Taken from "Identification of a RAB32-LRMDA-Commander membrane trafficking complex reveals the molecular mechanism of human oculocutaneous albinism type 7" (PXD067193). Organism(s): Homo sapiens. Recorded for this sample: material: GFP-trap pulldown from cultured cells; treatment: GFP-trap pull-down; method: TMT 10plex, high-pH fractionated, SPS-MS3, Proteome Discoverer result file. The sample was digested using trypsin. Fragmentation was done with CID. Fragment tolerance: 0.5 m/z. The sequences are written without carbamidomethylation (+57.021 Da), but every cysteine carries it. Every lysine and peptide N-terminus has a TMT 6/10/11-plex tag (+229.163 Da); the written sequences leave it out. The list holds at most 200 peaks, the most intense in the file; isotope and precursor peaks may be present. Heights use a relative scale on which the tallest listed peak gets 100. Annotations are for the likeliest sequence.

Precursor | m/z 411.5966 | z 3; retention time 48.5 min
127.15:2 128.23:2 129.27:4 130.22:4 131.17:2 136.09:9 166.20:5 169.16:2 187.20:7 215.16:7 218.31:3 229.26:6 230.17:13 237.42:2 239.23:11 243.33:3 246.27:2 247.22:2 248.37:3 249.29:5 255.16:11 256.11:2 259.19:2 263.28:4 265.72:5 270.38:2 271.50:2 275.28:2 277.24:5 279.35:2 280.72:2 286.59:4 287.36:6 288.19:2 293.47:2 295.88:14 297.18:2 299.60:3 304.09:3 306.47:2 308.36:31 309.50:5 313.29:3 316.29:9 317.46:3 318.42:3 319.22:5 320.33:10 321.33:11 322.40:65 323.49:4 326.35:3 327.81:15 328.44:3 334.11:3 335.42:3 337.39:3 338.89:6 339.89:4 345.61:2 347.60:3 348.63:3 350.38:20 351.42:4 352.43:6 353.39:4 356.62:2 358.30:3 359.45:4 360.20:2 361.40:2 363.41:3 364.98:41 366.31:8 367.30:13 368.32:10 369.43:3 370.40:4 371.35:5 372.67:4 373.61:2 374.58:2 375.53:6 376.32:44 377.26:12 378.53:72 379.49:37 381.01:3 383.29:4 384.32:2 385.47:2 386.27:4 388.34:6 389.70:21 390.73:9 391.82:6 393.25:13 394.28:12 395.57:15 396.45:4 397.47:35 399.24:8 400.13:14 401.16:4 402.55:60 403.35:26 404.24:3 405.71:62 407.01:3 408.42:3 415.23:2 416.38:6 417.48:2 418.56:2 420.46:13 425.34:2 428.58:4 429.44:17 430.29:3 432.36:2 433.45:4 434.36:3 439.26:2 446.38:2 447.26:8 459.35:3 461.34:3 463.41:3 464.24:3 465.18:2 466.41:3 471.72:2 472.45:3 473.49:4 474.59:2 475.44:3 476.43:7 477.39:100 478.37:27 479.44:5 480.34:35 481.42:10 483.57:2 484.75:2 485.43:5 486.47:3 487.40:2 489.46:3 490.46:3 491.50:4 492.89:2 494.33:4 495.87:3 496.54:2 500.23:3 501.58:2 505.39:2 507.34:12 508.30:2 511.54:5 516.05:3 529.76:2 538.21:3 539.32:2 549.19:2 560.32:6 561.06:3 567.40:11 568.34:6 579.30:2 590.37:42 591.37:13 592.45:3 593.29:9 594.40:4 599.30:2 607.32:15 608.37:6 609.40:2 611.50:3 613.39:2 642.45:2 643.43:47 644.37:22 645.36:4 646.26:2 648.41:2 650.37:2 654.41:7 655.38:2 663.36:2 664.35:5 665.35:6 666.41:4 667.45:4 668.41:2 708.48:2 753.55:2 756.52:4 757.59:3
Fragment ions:
y1	376.32
y2	477.39
y2++	239.23
y3	590.37
y3++	295.88
b4	643.43
b4++	322.40
b5	756.52
b5++	378.53
b6-H2O++	420.46
b6++ or y5-H2O++	429.44
p-H2O+++	405.71
y1 13C	377.26
y2 13C	478.37
y3 13C	591.37
b4 13C	644.37
Candidates, best first:
* GAERLTK, 0.65